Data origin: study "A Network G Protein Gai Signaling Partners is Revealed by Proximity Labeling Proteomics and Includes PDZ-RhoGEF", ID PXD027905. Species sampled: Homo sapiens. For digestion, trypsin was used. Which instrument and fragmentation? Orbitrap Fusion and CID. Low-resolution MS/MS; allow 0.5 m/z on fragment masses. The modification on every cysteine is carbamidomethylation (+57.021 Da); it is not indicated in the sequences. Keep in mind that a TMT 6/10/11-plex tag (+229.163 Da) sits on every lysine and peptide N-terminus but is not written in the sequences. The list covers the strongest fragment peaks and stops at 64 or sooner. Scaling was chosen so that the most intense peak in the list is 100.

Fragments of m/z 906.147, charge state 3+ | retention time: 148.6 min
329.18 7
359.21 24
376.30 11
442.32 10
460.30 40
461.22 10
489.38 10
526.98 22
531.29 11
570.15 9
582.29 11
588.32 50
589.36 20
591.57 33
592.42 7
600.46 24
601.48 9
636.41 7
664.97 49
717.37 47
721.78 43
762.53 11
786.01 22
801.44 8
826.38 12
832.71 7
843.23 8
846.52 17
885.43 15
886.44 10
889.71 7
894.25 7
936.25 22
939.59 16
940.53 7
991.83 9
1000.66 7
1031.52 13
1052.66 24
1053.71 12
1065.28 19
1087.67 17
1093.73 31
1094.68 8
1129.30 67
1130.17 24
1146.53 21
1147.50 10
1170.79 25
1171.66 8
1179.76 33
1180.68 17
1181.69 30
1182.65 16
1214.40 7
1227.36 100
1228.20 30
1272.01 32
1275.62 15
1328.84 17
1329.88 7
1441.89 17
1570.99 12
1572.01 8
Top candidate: VLSAPELLEFLEDQGEEGATLAR
Conf.: very strong
PTMs: only the fixed ones
Molecular formula: C117[13C]4H195N28[15N]O41
Theoretical neutral mass: 2715.4170 Da
Share of listed intensity explained: 84%
Cleavages seen: 18 of 22
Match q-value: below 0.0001
Source protein: 1-phosphatidylinositol 4,5-bisphosphate phosphodiesterase delta-3 (PLCD3, Q8N3E9)
Position in protein: 269-291
Organism: Homo sapiens
Order taken from the database: S3-A4, P5-E6, Q14-G15, L21-A22
Annotated peaks: 329.18 (b1+), 359.21 (y3+), 442.32 (b2+), 460.30 (y4+), 461.22 (y4+ M+1), 526.98 (b8++), 531.29 (y5+), 582.29 (b4-H2O+), 588.32 (y6+), 589.36 (y6+ M+1), 591.57 (b9++), 600.46 (b4+), 601.48 (b4+ M+1), 664.97 (b10++), 717.37 (y7+), 721.78 (b11++), 786.01 (b12++), 826.38 (b6+), 832.71 (y15++), 846.52 (y8+), 885.43 (y9-H2O+), 889.71 (y16++), 936.25 (b15++), 939.59 (b7+), 940.53 (b7+ M+1), 1000.66 (b16++), 1031.52 (y10+), 1052.66 (b8+), 1053.71 (b8+ M+1), 1065.28 (b17++), 1093.73 (b18++), 1129.30 (b19++), 1146.53 (y11+), 1147.50 (y11+ M+1), 1170.79 (b20-H2O++), 1179.76 (b20++), 1181.69 (b9+), 1182.65 (b9+ M+1), 1227.36 (b21-H2O++), 1272.01 (b22++), 1275.62 (y12+), 1328.84 (b10+), 1329.88 (b10+ M+1), 1441.89 (b11+), 1570.99 (b12+), 1572.01 (b12+ M+1)